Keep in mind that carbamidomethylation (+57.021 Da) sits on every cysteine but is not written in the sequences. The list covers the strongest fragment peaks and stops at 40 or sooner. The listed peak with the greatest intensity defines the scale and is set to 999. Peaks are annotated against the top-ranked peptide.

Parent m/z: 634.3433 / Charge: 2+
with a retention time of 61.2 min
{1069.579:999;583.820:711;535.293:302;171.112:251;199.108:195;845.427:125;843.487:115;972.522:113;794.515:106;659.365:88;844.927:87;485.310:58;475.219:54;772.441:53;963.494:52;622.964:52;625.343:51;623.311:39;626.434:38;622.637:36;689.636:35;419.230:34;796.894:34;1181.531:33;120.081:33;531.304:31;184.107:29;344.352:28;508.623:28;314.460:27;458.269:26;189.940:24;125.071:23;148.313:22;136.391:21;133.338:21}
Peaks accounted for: 531.304 y4, 659.365 y5 +Q, 772.441 y6 +I, 843.487 y7 +A, 972.522 y8 +E, 1069.579 y9 +P, 535.293 y9^2, 583.820 y10^2 +P, 199.108 b2 +TP, 171.112 a2, 625.343 p-H2O^2
Proposed peptide: TPPEAIQGWLR
Reliability: 99%
Lower-ranked matches: none close
Modified residues: none | Share of listed intensity explained: 73% | Bonds covered: 7 of 10 | Protein: glycine dehydrogenase (aminomethyl-transferring) (gcvPB, A0A0D8FXH1) | Taxon: Ferrimicrobium acidiphilum | Observed mass: 1266.672 Da | Specificity: one end was not made by the enzyme

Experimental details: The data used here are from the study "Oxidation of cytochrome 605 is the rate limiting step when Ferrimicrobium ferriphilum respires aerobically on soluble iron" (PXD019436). The sample originates from Ferrimicrobium acidiphilum DSM 19497. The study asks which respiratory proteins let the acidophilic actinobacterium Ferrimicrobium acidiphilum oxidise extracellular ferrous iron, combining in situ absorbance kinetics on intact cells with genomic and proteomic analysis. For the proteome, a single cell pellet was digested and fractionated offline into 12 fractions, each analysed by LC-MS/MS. The sample: strain: DSM 19497; material: cells. Digested with trypsin. Acquisition: HCD on Orbitrap Fusion.